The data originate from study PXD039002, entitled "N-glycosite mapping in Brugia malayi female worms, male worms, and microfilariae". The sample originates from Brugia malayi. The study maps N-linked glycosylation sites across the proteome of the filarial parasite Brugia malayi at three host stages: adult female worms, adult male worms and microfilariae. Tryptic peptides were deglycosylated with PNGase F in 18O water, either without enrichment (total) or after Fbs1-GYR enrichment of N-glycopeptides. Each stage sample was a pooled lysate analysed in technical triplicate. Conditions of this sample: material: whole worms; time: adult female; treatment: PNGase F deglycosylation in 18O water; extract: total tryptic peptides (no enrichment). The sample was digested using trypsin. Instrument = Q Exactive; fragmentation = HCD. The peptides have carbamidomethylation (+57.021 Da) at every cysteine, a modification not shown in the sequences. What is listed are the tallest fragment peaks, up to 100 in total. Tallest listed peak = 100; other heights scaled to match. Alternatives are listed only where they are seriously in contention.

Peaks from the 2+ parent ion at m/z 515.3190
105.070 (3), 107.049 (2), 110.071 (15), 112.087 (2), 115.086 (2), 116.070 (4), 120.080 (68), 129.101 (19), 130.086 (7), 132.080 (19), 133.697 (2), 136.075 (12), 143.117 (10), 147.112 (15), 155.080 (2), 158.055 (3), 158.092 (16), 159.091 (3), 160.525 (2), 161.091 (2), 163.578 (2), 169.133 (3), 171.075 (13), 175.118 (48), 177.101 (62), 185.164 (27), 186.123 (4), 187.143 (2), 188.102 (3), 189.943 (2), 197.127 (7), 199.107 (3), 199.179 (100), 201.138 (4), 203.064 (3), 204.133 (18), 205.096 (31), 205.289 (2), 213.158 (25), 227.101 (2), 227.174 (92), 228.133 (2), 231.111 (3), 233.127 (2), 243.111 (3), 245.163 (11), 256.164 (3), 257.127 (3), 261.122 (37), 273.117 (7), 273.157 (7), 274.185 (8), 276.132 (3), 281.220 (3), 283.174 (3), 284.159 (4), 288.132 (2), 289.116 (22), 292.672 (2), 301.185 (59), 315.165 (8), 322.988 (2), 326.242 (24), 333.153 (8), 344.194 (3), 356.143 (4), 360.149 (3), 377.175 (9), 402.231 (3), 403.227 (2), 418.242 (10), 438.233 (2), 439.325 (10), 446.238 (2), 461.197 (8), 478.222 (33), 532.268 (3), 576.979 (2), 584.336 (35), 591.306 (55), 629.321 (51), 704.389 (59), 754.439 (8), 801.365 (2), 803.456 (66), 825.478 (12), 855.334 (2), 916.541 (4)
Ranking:
* LLVLITSDR, probability 0.99
Mods: none | Mass error: +0.4 ppm | Explained intensity: 46% | Cleavages seen: 7 of 8 | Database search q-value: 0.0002 | Protein: ATP synthase subunit gamma (Bm13860, A0A1I9GD19) | Protein positions: 104-112 | Measured neutral mass: 1028.623 Da | Order not shown by the fragments: S7-D8
Peak annotations: 112.087 immonium R-NH3, 158.092 y(1)-NH3, 175.118 y(1), 185.164 internal LV-CO, 199.179 a(2), 203.064 internal SD, 213.158 internal LV, 227.174 b(2), 273.117 y(2)-NH3, 326.242 b(3), 360.149 y(3)-NH3, 377.175 y(3), 402.231 y(7)++, 439.325 b(4), 461.197 y(4)-NH3, 478.222 y(4), 591.306 y(5), 704.389 y(6), 803.456 y(7), 916.541 y(8)